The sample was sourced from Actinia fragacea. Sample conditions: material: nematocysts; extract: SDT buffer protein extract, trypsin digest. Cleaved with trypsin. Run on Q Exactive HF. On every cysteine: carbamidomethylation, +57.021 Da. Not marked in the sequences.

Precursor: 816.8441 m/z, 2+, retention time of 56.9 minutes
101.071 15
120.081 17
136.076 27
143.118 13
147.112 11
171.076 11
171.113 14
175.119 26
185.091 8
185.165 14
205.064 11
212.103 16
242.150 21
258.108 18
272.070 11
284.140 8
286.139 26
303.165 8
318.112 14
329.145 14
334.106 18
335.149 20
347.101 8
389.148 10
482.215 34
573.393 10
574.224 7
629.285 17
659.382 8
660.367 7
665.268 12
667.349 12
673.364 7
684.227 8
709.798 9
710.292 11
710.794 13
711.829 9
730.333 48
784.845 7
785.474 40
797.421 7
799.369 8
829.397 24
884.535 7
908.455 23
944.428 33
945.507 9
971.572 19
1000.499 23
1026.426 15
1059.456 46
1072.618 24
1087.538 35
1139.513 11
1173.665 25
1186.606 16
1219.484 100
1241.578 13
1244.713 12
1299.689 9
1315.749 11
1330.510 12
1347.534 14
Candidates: {"GDLQCDDVTFFCR": "very high, 99%"}
Calculated mass: 1631.6708 Da
Precursor error: +1.7 ppm
Explained intensity: 40%
Cleavages seen: 10 of 12
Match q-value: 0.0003
Order taken from the database: G1-L3
Marked peaks: 101.07 imm(Q), 120.08 imm(F), 175.12 y1, 286.14 b3, 335.15 y2, 482.22 y3, 574.22 b5, 629.29 y4, 665.27 y10-H2O(2+), 730.33 y5, 829.40 y6, 944.43 y7, 1059.46 y8, 1219.48 y9, 1330.51 y10-NH3, 1347.53 y10
Likely also present: MGEAATTSVPDLTVIK, 2+, precursor 816.93. Ions: 147.11 y1, 318.11 b3, 389.15 b4, 573.39 y5, 785.47 y7, 971.57 y9, 1072.62 y10, 1173.67 y11, 1244.71 y12, 1315.75 y13